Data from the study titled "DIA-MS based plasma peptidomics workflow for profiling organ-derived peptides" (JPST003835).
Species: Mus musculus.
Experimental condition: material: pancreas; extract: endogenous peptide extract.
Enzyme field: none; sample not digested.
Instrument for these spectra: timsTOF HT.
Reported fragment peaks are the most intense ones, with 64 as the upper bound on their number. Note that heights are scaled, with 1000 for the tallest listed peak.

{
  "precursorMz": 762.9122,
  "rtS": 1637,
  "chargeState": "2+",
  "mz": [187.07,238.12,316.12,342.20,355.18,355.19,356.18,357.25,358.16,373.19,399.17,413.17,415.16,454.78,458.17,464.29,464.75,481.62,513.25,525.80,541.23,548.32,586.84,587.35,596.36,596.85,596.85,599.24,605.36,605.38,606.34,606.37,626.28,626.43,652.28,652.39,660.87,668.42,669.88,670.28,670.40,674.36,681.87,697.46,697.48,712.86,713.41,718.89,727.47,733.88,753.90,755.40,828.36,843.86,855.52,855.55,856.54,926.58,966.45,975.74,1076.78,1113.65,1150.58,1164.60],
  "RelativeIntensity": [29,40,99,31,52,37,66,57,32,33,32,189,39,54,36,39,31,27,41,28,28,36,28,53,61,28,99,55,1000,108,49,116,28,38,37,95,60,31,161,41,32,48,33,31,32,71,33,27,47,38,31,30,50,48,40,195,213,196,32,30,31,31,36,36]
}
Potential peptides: {"DAEPWAGTAIRPLK": 0.99}
Mods: none
Elemental formula: C69H109N19O20
Bonds covered: 8 of 13
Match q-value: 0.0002
Protein: Inactive pancreatic lipase-related protein 1 (Pnliprp1, Q5BKQ4)
Observed mass: 1523.810 Da
Ion assignments:
mz,ion
187.07,b(2)
316.12,b(3)
355.18,internal PWA
357.25,y(3)
413.17,b(4)
513.25,internal PWAGT
548.32,y(10)-NH3++
596.36,y(11)-H2O++
596.85,y(11)-NH3++
599.24,b(5)
605.36,y(11)++
626.43,y(5)
652.28,b(6)-H2O
660.87,y(12)-H2O++
669.88,y(12)++
670.28,b(6)
697.48,y(6)
753.90,p-H2O++
828.36,b(8)
855.55,y(8)
926.58,y(9)
1150.58,b(11)-H2O